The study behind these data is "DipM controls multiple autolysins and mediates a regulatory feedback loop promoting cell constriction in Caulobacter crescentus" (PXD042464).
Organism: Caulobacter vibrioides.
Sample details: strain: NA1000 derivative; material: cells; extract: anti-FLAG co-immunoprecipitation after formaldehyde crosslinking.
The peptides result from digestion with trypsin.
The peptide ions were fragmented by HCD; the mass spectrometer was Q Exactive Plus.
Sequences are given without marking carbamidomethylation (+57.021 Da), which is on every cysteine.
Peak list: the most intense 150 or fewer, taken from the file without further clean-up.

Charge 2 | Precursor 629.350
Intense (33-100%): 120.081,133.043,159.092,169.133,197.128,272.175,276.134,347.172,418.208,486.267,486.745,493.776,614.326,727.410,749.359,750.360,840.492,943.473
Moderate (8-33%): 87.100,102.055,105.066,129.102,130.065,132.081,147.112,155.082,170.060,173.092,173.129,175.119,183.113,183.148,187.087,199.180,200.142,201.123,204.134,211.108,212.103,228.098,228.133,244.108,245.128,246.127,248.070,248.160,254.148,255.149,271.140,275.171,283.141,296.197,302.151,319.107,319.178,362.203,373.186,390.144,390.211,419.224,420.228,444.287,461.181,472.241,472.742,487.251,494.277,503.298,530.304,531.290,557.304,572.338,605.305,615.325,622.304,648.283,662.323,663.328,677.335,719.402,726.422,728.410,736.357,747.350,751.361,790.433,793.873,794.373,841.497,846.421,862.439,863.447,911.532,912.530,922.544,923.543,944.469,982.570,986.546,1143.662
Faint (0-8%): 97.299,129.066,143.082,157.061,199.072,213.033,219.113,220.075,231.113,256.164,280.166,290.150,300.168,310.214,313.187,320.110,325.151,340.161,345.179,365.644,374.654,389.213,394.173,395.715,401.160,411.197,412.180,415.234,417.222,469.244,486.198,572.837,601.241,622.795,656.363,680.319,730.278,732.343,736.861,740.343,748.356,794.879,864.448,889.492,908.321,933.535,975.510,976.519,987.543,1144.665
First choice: AGFAAIIGAPNAGK (prob. 99%)
Chemical formula: C57H92N16O16; Monoisotopic mass: 1256.6877 Da; Intensity explained: 32%; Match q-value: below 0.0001; Organism: Caulobacter vibrioides; Measured neutral mass: 1256.685 Da; Residues the ladder does not order: A1-G2
Peaks accounted for:
y1 +K: 147.112
y2 +G: 204.134
y3 +A: 275.171
y4 +N: 389.213
y5 +P: 486.267
y6 +A: 557.304
y7 +G: 614.326
y8 +I: 727.410
y9 +I: 840.492
y10 +A: 911.532
y11 +A: 982.570
b2 +AG: 129.066
b3 +F: 276.134
b4 +A: 347.172
b5 +A: 418.208
b6 +I: 531.290
y1-H2O: 129.102
y5-NH3: 469.244
a4: 319.178
a5: 390.211
a6: 503.298
int. AAI: 256.164
int. APN: 283.141
int. FAA: 290.150
int. GAPN: 340.161
imm(F): 120.081
y7 13C: 615.325
y8 13C: 728.410
y9 13C: 841.497
y10 13C: 912.530